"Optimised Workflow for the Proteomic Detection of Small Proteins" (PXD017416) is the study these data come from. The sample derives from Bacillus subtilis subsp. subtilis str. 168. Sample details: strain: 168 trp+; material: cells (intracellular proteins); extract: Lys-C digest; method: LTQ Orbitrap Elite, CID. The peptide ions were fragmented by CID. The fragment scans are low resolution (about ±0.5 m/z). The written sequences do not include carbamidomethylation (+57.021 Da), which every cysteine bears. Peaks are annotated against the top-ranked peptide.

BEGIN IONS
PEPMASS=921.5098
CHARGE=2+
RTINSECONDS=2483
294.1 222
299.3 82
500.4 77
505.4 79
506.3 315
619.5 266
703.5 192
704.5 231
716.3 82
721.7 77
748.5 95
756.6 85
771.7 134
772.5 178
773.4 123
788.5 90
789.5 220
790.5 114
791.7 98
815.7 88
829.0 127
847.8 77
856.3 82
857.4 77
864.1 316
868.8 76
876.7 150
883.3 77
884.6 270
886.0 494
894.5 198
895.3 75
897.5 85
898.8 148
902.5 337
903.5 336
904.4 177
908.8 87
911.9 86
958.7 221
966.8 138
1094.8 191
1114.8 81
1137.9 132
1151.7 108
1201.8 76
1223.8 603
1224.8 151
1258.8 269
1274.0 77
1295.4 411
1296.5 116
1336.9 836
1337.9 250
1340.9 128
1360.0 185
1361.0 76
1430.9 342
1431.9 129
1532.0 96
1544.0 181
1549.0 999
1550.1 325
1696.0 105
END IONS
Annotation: 299.3 [b3+] | 506.3 [y4+] | 619.5 [y5+] | 716.3 [y13++] | 748.5 [y6+] | 772.5 [y14++] | 884.6 [b9+] | 958.7 [y8+] | 1094.8 [b11+] | 1114.8 [y9+] | 1201.8 [y10+] | 1223.8 [b12+] | 1224.8 [b12+ iso1] | 1258.8 [y11+] | 1336.9 [b13+] | 1337.9 [b13+ iso1] | 1360.0 [y12+] | 1361.0 [y12+ iso1] | 1430.9 [y13+] | 1431.9 [y13+ iso1] | 1532.0 [b15-NH3+] | 1544.0 [y14+] | 1549.0 [b15+] | 1550.1 [b15+ iso1] | 1696.0 [b16+]
First choice: NAIIATGSRPIELPN(deam)FK (very strong)
Molecular formula: C83H136N22O25
Precursor mass error: +0.2 ppm
Matched intensity: 52%
Bonds covered: 12 of 16
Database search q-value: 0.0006
Protein: Dihydrolipoyl dehydrogenase (pdhD, P21880)
Species: Bacillus subtilis
Order not shown by the fragments: N1-I3, P10-I11, P14-N15